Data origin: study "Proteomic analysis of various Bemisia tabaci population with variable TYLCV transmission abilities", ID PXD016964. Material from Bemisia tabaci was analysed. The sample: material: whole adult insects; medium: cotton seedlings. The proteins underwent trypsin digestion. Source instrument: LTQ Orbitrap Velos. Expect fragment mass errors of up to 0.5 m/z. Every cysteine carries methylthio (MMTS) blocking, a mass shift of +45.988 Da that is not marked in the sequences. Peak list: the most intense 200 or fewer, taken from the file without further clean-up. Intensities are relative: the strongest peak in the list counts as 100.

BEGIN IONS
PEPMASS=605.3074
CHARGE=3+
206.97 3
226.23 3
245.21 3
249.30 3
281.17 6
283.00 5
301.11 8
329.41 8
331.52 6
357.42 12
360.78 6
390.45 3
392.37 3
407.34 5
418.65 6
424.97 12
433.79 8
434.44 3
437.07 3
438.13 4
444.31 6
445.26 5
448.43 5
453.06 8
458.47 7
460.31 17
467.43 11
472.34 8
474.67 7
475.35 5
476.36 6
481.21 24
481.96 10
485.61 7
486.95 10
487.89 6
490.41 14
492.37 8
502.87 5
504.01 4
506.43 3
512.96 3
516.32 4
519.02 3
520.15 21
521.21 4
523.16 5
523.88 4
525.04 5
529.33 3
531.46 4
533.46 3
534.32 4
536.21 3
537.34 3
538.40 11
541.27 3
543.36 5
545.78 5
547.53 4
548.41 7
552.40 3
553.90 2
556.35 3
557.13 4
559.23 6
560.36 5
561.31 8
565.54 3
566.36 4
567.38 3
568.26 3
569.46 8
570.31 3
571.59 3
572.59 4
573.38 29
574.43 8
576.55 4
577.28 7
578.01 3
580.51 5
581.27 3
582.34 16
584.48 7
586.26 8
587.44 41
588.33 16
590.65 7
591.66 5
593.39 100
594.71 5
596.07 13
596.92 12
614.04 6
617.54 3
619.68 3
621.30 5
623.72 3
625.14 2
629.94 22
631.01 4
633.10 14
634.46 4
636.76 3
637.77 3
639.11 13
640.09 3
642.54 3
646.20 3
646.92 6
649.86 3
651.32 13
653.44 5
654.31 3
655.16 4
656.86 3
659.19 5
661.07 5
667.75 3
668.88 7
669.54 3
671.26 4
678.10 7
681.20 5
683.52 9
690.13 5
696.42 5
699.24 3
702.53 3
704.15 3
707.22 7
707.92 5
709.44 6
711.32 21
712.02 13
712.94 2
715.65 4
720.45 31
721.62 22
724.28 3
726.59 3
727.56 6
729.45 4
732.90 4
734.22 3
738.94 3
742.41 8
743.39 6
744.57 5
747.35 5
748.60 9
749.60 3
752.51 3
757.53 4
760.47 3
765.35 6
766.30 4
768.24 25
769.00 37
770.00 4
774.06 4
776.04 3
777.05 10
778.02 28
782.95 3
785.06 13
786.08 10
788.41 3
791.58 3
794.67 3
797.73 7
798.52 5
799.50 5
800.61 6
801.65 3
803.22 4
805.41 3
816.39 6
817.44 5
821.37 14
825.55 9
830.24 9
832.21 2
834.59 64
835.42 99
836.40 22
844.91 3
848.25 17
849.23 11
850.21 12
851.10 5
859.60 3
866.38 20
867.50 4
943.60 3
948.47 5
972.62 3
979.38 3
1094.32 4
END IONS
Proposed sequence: ENMYLNTLDFLEAIK 99%
Mass error: +2.0 ppm
Intensity explained: 30%
Bonds covered: 10 of 14
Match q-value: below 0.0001
Taxon: Bemisia tabaci
Observed mass: 1812.900 Da
Fragment assignments:
b7^2	433.79
y4	460.31
b8-18^2	481.21
b8^2	490.41
b4-18	520.15
y5	573.38
y5 M+1	574.43
y10^2	582.34
y11^2	639.11
b5	651.32
y6	720.45
b6	765.35
b13-18^2	769.00
y13-18^2	777.05
b13^2	778.02
b14-18^2	825.55
b14^2	834.59
y7	835.42
y7 M+1	836.40
b7	866.38
b7 M+1	867.50